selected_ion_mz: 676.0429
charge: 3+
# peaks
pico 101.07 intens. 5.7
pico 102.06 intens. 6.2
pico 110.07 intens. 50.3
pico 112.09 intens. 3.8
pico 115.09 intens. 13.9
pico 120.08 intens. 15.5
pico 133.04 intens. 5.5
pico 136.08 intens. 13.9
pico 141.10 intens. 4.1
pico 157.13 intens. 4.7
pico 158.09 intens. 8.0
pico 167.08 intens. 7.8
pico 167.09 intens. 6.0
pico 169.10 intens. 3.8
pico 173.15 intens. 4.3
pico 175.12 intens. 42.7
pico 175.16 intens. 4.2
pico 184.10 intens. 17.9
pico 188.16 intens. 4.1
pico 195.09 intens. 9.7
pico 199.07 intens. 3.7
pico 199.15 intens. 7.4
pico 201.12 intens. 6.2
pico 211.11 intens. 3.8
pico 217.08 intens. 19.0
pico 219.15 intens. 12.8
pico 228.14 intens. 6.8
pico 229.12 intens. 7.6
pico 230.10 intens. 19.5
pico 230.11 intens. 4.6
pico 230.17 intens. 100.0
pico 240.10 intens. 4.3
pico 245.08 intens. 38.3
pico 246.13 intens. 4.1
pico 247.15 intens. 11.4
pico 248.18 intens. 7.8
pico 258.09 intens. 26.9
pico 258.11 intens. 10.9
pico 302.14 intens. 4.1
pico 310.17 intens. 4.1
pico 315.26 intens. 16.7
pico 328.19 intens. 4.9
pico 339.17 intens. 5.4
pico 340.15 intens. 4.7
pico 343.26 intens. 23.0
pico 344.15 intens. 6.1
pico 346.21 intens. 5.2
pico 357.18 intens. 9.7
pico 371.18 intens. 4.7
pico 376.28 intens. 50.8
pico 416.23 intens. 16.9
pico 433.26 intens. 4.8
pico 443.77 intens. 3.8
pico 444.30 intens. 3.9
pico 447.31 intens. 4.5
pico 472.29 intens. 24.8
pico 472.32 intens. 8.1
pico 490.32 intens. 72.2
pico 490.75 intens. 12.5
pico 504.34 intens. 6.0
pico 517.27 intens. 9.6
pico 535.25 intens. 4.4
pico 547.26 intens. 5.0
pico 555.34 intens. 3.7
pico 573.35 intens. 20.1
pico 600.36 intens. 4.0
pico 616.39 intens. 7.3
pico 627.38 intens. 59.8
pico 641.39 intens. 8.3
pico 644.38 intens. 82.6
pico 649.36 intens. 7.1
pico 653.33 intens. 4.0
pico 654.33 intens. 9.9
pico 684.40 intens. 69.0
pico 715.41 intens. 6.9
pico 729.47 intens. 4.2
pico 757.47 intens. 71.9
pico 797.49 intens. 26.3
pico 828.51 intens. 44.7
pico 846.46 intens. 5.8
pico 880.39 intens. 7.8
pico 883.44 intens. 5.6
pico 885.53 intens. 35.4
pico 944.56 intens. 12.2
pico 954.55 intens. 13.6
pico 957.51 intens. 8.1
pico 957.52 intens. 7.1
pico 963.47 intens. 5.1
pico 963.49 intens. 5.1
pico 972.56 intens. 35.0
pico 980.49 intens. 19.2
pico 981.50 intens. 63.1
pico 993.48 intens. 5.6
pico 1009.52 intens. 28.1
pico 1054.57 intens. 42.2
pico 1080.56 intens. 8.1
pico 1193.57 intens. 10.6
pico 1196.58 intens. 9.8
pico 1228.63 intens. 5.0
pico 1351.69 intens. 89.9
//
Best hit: (+229.16)-IETALAGSPC(+57.02)LGHNK(+229.16) 99%
Modified residues: a TMT 6/10/11-plex tag on the N-terminus, carbamidomethylation on C10 and a TMT 6/10/11-plex tag on K15 | Molecular formula: C82[13C]8H150N22[15N]2O26S | Explained intensity: 57% | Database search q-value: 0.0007 | Protein: Unconventional myosin-XIX (MYO19, Q96H55) | Position in protein: 506-520 | Order not fixed by the main ion series: none
Ion assignments: 376.28 is y1, 490.32 is y2, 627.38 is y3, 684.40 is y4, 797.49 is y5, 957.52 is y6, 1054.57 is y7, 343.26 is b1, 472.29 is b2, 573.35 is b3, 644.38 is b4, 757.47 is b5, 828.51 is b6, 885.53 is b7, 972.56 is b8, 555.34 is b3-H2O, 954.55 is b8-H2O, 315.26 is a1, 444.30 is a2, 616.39 is a4, 729.47 is a5, 944.56 is a8, 167.09 is GH-CO internal, 195.09 is GH internal, 230.10 is PC(+57.02)-CO internal, 258.09 is PC(+57.02) internal, 302.14 is ETA internal, 371.18 is PC(+57.02)L internal, 102.06 is immonium E, 110.07 is immonium H, 133.04 is immonium C(cam), 230.17 is intact tag

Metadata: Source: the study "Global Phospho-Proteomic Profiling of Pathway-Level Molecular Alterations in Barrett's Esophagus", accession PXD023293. Organism: Homo sapiens. The sample was digested using trypsin. The experiment used Q Exactive HF-X as its mass spectrometer. Note that fragments of known charge are reported as if singly charged.